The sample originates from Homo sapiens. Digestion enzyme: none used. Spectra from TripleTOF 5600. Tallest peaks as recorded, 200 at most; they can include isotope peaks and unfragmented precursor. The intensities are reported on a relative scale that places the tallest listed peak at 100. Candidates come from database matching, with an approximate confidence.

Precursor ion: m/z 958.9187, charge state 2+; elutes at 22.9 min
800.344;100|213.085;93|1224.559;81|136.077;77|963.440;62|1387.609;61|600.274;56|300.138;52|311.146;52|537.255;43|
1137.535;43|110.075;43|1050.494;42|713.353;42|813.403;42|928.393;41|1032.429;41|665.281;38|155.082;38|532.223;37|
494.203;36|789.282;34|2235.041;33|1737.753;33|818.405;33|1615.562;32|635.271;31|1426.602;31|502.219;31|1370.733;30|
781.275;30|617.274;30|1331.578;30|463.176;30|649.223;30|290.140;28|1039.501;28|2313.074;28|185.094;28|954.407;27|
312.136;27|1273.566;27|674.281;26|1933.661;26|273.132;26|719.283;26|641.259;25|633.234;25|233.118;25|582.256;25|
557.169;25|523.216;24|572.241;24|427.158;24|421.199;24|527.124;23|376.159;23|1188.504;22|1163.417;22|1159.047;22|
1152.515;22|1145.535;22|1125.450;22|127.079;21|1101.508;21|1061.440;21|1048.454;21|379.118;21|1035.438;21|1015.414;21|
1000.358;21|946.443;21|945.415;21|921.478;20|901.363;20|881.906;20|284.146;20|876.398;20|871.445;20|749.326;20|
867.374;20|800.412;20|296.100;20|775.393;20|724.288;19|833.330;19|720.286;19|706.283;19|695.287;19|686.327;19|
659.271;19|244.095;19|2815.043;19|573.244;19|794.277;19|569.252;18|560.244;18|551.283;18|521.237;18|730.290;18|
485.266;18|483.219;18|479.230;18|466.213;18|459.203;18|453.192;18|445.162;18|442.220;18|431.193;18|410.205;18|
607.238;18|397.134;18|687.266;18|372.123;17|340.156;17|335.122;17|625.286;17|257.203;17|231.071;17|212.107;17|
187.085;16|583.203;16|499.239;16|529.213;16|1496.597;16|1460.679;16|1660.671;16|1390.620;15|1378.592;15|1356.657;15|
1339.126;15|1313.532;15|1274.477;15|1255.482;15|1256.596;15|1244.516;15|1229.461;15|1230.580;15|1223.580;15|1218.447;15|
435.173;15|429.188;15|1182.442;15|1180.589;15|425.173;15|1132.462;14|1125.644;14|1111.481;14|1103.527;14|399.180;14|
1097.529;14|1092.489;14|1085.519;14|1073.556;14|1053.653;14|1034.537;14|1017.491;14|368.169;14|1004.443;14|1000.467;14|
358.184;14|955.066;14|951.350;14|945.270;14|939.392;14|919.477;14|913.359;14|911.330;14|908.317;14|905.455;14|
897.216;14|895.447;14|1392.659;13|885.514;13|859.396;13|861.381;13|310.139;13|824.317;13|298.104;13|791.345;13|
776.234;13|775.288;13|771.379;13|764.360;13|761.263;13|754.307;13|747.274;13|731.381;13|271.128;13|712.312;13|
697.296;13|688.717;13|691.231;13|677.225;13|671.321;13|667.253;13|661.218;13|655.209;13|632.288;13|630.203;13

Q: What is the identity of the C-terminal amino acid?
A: The residue is histidine (H).

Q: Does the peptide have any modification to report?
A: No, none to report.

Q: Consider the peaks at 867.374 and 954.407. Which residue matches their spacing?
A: It works out to 87.033, which fits serine (S) (residue mass 87.032).

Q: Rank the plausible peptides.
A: GPYPDYSSSSYIEDSIH (prob. 99%)

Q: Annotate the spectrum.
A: 800.344 -> y(14)(2+), 1224.559 -> y(11), 136.077 -> Y immonium, 963.440 -> y(8), 1387.609 -> y(12), 600.274 -> y(5), 300.138 -> b(3)-H2O, 1137.535 -> y(10), 110.075 -> H immonium, 1050.494 -> y(9), 713.353 -> y(6), 1032.429 -> y(9)-H2O, 155.082 -> b(2), 290.140 -> a(3), 954.407 -> b(9), 582.256 -> y(5)-H2O, 376.159 -> internal-YPD, 945.415 -> y(8)-H2O, 881.906 -> y(15)(2+), 876.398 -> y(7), 867.374 -> b(8), 569.252 -> y(10)(2+), 560.244 -> y(10)-H2O(2+), 521.237 -> internal-YIED, 425.173 -> internal-YSSS, 358.184 -> internal-PYP, 791.345 -> y(14)-H2O(2+)

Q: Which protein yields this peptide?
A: Bone morphogenetic protein receptor type-2 (BMPR2, Q13873), residues 541 to 557.